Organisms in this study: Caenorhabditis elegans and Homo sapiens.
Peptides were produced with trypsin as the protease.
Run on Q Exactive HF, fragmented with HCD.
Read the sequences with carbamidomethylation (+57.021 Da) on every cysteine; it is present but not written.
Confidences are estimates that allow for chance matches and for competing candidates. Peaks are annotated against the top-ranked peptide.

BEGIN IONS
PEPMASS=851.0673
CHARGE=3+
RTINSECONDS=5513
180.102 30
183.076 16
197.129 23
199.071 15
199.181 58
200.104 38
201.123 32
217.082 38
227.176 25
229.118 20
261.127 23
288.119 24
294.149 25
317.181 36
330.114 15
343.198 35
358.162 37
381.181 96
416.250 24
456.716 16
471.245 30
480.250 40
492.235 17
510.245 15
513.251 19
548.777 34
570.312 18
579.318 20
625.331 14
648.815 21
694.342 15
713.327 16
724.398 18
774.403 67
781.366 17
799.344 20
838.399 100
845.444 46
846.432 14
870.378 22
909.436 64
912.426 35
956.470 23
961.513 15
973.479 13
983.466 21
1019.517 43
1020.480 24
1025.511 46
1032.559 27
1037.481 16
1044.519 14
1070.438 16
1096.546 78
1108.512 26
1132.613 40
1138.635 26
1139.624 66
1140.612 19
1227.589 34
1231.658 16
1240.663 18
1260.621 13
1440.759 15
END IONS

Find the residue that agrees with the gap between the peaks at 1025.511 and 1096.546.
The two peaks differ by 71.035; this matches alanine (A), residue mass 71.037.

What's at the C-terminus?
Lysine, i.e. K.

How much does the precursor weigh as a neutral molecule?
By the relation M = (m/z − 1.00728) × 3, M is 2550.180 Da.

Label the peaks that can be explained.
838.399	y8
381.181	y3
1096.546	b11
774.403	y8-CH4SO
909.436	y9
199.181	a2
1025.511	b10
480.250	y4
217.082	internal SE
200.104	internal AQ
317.181	y3-CH4SO
912.426	b9
548.777	b11++
1227.589	b12
201.123	internal IS
227.176	b2
294.149	y2
288.119	internal SEA
416.250	y4-CH4SO
579.318	y5
713.327	b14-H2O++
456.716	b9++
961.513	b10-CH4SO
199.071	internal SE-H2O
510.245	y10-H2O++
694.342	y6

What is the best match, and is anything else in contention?
  LISGEHM[Oxidation]GALAMSEAQAGSDVVSM[Oxidation]K, near certain, 99%

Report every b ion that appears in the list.
b2, b9, b10, b11 and b12.

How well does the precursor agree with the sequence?
The expected m/z is 851.0661, making the error +1.4 ppm.

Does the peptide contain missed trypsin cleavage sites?
The peptide contains none.

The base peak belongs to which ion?
m/z 838.399 is y8: the last 8 residues (GSDVVSMK), charge 1+.